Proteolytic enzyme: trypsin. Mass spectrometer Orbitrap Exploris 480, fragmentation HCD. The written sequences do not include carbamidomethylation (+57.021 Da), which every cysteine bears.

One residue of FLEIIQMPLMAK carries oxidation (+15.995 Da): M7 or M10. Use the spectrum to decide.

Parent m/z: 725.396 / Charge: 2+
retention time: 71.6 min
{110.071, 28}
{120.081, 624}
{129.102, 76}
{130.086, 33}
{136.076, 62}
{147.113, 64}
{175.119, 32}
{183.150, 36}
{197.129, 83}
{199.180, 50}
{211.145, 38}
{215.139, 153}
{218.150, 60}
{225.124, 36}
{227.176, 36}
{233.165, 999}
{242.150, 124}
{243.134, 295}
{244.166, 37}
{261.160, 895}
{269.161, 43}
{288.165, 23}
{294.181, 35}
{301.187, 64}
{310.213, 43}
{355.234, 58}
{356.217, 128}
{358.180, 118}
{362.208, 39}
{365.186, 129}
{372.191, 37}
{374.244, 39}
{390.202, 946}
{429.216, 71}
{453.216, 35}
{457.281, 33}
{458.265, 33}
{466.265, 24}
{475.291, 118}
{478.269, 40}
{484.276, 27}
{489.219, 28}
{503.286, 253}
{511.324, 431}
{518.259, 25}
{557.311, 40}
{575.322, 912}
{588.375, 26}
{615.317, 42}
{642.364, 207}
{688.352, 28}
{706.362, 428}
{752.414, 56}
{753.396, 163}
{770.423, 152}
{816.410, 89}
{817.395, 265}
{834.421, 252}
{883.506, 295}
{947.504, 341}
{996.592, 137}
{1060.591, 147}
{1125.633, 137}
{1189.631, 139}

Modification at M10 explains y3 at 365.186, y4 at 478.269 and y5 at 575.322; modification at M7 does not. With the modification at M10, the peptide reads FLEIIQMPLM(+15.99)AK.

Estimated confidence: very strong
Peaks accounted for:
- 120.081: immonium F
- 129.102: y1-H2O
- 130.086: y1-NH3
- 147.113: y1
- 183.150: PL-CO internal
- 199.180: II-CO internal
- 211.145: PL internal
- 215.139: LE-CO internal
- 218.150: y2
- 225.124: LE-H2O internal
- 227.176: II internal
- 233.165: a2
- 242.150: IQ internal
- 243.134: LE internal
- 261.160: b2
- 301.187: y3-CH4SO
- 355.234: IIQ internal
- 356.217: LEI internal
- 358.180: PLM(+15.99) internal
- 362.208: a3
- 365.186: y3
- 372.191: b3-H2O
- 390.202: b3
- 429.216: PLM(+15.99)A internal
- 475.291: a4
- 478.269: y4
- 484.276: EIIQ internal
- 489.219: MPLM(+15.99) internal
- 503.286: b4
- 511.324: y5-CH4SO
- 575.322: y5
- 642.364: y6-CH4SO
- 706.362: y6
- 770.423: y7-CH4SO
- 817.395: y7-NH3
- 834.421: y7
- 883.506: y8-CH4SO
- 947.504: y8
- 996.592: y9-CH4SO
- 1060.591: y9
- 1125.633: y10-CH4SO
- 1189.631: y10